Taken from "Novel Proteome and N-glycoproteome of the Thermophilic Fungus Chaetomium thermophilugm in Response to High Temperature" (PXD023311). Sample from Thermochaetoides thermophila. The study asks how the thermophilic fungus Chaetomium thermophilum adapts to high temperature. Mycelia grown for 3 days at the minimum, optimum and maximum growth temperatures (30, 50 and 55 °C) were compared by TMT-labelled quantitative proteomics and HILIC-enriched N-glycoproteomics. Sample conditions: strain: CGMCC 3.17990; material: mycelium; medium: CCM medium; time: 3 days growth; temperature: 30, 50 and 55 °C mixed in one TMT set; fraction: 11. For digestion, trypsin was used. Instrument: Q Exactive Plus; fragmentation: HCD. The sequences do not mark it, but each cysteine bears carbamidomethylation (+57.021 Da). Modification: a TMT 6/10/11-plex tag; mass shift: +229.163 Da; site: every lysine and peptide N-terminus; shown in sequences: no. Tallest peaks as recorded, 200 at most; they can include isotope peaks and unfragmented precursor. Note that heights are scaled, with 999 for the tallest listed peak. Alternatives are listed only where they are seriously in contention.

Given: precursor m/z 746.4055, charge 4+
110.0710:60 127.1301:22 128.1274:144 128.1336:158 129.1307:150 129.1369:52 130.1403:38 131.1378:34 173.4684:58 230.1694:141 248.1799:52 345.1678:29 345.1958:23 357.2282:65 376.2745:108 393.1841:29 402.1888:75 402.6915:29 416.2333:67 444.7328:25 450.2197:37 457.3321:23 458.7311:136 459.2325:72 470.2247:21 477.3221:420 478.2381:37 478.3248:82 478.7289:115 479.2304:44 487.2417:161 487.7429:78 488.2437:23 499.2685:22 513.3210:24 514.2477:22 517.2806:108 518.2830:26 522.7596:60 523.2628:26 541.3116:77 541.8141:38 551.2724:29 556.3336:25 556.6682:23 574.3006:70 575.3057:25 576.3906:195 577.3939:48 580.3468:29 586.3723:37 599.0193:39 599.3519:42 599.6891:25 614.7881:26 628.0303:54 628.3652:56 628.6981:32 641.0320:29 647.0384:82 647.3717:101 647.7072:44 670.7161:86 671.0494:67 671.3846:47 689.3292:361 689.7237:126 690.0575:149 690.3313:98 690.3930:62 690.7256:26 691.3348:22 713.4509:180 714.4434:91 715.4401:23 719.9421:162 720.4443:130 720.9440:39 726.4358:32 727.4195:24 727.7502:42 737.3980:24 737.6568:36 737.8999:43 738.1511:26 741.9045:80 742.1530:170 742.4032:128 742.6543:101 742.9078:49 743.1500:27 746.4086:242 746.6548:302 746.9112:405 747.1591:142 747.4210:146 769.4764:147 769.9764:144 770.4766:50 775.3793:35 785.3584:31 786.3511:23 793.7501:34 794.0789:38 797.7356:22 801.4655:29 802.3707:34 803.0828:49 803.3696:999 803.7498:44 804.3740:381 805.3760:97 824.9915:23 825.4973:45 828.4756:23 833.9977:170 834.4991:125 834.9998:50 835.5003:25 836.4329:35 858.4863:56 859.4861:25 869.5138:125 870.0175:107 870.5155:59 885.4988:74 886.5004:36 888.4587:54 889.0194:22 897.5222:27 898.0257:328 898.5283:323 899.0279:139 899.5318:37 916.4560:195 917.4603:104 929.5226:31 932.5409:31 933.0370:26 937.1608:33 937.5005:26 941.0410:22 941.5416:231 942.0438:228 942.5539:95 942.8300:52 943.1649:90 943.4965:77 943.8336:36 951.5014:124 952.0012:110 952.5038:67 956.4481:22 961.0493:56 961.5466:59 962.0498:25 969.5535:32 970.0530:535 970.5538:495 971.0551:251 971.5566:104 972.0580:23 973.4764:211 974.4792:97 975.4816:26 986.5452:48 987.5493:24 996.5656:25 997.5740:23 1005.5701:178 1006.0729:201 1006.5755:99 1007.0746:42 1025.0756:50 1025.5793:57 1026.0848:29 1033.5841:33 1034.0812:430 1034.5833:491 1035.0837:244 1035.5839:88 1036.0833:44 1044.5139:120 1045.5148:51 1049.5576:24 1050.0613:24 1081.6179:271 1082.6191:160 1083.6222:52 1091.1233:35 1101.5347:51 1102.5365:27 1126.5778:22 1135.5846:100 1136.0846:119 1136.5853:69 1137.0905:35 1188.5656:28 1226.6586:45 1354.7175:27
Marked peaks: 110.0710 immonium H, 127.1301 tag reporter, 128.1274 tag reporter, 128.1336 tag reporter, 129.1307 tag reporter, 129.1369 tag reporter, 130.1403 tag reporter, 131.1378 tag reporter, 230.1694 whole tag, 345.1958 b(1), 357.2282 y(4)++, 376.2745 y(1), 416.2333 b(2), 457.3321 int VK, 477.3221 y(2), 478.3248 y(2) iso1, 499.2685 b(3)-H2O, 513.3210 y(10)+++, 517.2806 b(3), 518.2830 b(3) iso1, 541.3116 y(8)++, 541.8141 y(8)++ iso1, 556.3336 y(11)+++, 556.6682 y(11)+++ iso1, 574.3006 b(4), 575.3057 b(4) iso1, 576.3906 y(3), 577.3939 y(3) iso1, 586.3723 int EVK, 599.0193 y(13)+++, 599.3519 y(13)+++ iso1, 599.6891 y(13)+++ iso2, 628.0303 y(14)+++, 628.3652 y(14)+++ iso1, 628.6981 y(14)+++ iso2, 647.0384 y(15)+++, 647.3717 y(15)+++ iso1, 647.7072 y(15)+++ iso2, 670.7161 y(16)+++, 671.0494 y(16)+++ iso1, 671.3846 y(16)+++ iso2, 689.3292 b(5), 689.7237 y(17)+++, 690.0575 y(17)+++ iso1, 690.3313 b(5) iso1, 690.3930 y(17)+++ iso2, 690.7256 y(17)+++ iso3, 691.3348 b(5) iso2, 713.4509 y(4), 719.9421 y(9)++, 720.4443 y(9)++ iso1, 720.9440 y(9)++ iso2, 727.4195 y(18)+++, 727.7502 y(18)+++ iso1, 741.9045 p-H2O++++, 742.1530 p-NH3++++, 742.4032 p-NH3++++ iso1, 742.6543 p-NH3++++ iso2, 742.9078 p-NH3++++ iso3, 746.4086 p++++, 746.6548 p++++ iso1, 746.9112 p++++ iso2, 747.1591 p++++ iso3, 769.4764 y(10)++, 769.9764 y(10)++ iso1, 770.4766 y(10)++ iso2, 775.3793 a(6), 785.3584 b(6)-H2O, 786.3511 b(6)-NH3, 803.0828 b(21)+++, 803.3696 b(6), 804.3740 b(6) iso1, 805.3760 b(6) iso2, 824.9915 y(11)-H2O++, 825.4973 y(11)-H2O++ iso1, 828.4756 y(5), 833.9977 y(11)++, 834.4991 y(11)++ iso1, 834.9998 y(11)++ iso2, 835.5003 y(11)++ iso3, 869.5138 y(12)++, 870.0175 y(12)++ iso1, 870.5155 y(12)++ iso2, 885.4988 y(6), 886.5004 y(6) iso1, 888.4587 a(7), 889.0194 y(13)-H2O++, 898.0257 y(13)++, 898.5283 y(13)++ iso1, 899.0279 y(13)++ iso2, 899.5318 y(13)++ iso3, 916.4560 b(7), 917.4603 b(7) iso1, 932.5409 y(14)-H2O++, 933.0370 y(14)-H2O++ iso1, 941.5416 y(14)++, 942.0438 y(14)++ iso1, 942.5539 y(14)++ iso2, 951.5014 b(16)++, 952.0012 b(16)++ iso1, 952.5038 b(16)++ iso2, 956.4481 b(8)-NH3, 961.0493 y(15)-H2O++, 961.5466 y(15)-H2O++ iso1, 962.0498 y(15)-H2O++ iso2, 970.0530 y(15)++, 970.5538 y(15)++ iso1, 971.0551 y(15)++ iso2, 971.5566 y(15)++ iso3, 973.4764 b(8), 974.4792 b(8) iso1, 975.4816 b(8) iso2, 996.5656 y(16)-H2O++, 1005.5701 y(16)++, 1006.0729 y(16)++ iso1, 1006.5755 y(16)++ iso2, 1007.0746 y(16)++ iso3, 1025.0756 y(17)-H2O++, 1025.5793 y(17)-H2O++ iso1, 1026.0848 y(17)-H2O++ iso2, 1034.0812 y(17)++, 1034.5833 y(17)++ iso1, 1035.0837 y(17)++ iso2, 1035.5839 y(17)++ iso3, 1044.5139 b(9), 1045.5148 b(9) iso1, 1049.5576 b(18)++, 1050.0613 b(18)++ iso1, 1081.6179 y(8), 1082.6191 y(8) iso1, 1083.6222 y(8) iso2, 1101.5347 b(10), 1102.5365 b(10) iso1, 1126.5778 b(20)-H2O++, 1135.5846 b(20)++, 1136.0846 b(20)++ iso1, 1136.5853 b(20)++ iso2, 1137.0905 b(20)++ iso3, 1188.5656 b(11)
Possible peptides:
- DATGDNLGAGSGAEVKPVGDHVTK [99%]
Modified residues: only the fixed ones
Theoretical neutral mass: 2981.6027 Da
Mass error: -3.3 ppm
Share of listed intensity explained: 85%
Bond coverage: 22 of 23
Protein: Uncharacterized protein (CTHT_0054260, G0SBP0)
Neutral mass: 2981.593 Da